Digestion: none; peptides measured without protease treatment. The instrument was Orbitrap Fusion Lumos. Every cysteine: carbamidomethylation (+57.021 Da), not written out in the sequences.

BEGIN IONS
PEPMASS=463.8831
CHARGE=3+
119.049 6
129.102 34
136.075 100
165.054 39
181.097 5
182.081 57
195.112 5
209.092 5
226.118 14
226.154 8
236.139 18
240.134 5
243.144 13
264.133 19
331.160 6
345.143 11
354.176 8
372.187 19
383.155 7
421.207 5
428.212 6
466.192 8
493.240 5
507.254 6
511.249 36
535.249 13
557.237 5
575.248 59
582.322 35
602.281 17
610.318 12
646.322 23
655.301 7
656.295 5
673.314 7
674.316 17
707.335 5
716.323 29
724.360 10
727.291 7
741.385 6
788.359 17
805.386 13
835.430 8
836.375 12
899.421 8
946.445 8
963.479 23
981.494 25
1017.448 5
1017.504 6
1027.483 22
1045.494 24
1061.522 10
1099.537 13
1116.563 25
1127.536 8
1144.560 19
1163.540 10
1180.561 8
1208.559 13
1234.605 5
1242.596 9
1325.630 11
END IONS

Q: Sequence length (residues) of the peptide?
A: 11 residues.

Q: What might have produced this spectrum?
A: M[+15.9949]PKSDVNKEYY
How sure: secure

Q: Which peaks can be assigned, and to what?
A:
m/z 136.075: immonium Y
m/z 181.097: b2-CH4SO
m/z 182.081: y1
m/z 226.154: int. PK
m/z 243.144: int. NK
m/z 331.160: int. KSD
m/z 345.143: y2
m/z 354.176: int. NKE-H2O
m/z 372.187: int. NKE
m/z 421.207: int. KEY
m/z 428.212: int. PKSD
m/z 511.249: b5-CH4SO
m/z 535.249: int. NKEY
m/z 557.237: b5-H2O
m/z 575.248: b5
m/z 602.281: y4
m/z 610.318: b6-CH4SO
m/z 646.322: a6
m/z 674.316: b6
m/z 716.323: y5
m/z 724.360: b7-CH4SO
m/z 788.359: b7
m/z 899.421: b8-NH3
m/z 981.494: b9-CH4SO
m/z 1017.448: y8
m/z 1017.504: a9
m/z 1027.483: b9-H2O
m/z 1045.494: b9
m/z 1127.536: y9-H2O
m/z 1144.560: b10-CH4SO
m/z 1180.561: a10
m/z 1208.559: b10
m/z 1242.596: y10

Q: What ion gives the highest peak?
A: At m/z 136.075: immonium Y, corresponding to the immonium ion of tyrosine.

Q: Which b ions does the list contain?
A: b5, b6, b7, b9 and b10.

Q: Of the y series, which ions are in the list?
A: y1, y2, y4, y5, y8 and y10.

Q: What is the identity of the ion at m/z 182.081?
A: m/z 182.081 is identified as y1, representing the last residue (Y), charge 1+.